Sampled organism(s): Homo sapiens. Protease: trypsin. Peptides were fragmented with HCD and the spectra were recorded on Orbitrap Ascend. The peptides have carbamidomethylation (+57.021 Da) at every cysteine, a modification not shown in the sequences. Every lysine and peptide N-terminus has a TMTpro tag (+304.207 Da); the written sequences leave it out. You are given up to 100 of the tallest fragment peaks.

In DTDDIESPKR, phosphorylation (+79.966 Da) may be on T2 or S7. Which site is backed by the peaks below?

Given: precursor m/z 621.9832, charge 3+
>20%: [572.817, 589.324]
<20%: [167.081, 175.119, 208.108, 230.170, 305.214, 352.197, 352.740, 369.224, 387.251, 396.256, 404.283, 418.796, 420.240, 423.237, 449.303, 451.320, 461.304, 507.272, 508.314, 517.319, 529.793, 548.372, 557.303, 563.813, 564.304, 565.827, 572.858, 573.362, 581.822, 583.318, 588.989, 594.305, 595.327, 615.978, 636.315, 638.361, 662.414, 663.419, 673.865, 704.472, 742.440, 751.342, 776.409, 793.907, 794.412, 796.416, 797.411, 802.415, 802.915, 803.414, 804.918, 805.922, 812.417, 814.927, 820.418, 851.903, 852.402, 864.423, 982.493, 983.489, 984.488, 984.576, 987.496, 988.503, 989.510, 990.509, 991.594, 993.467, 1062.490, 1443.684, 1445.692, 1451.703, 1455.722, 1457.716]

Site assignment: S7 (DTDDIES(+79.97)PKR). S7, not T2, is consistent with b3 at 636.315, b4 at 751.342 and b5 at 864.423.

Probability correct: 99%
Annotated peaks:
  589.324 prec-H3PO4(3+)
  751.342 b4
  508.314 y6-H3PO4(2+)
  352.740 y3(2+)
  175.119 y1
  1062.490 b7-H3PO4
  984.488 y5-NH3 M+1
  983.489 y5-NH3
  565.827 y7-H3PO4(2+)
  673.865 y9-H3PO4(2+)
  636.315 b3
  420.240 b1
  864.423 b5
  387.251 y4-H3PO4(2+)
  557.303 y6(2+)
  993.467 b6
  982.493 y5-H2O
  305.214 cleaved tag
  704.472 y3
  615.978 prec-H2O(3+)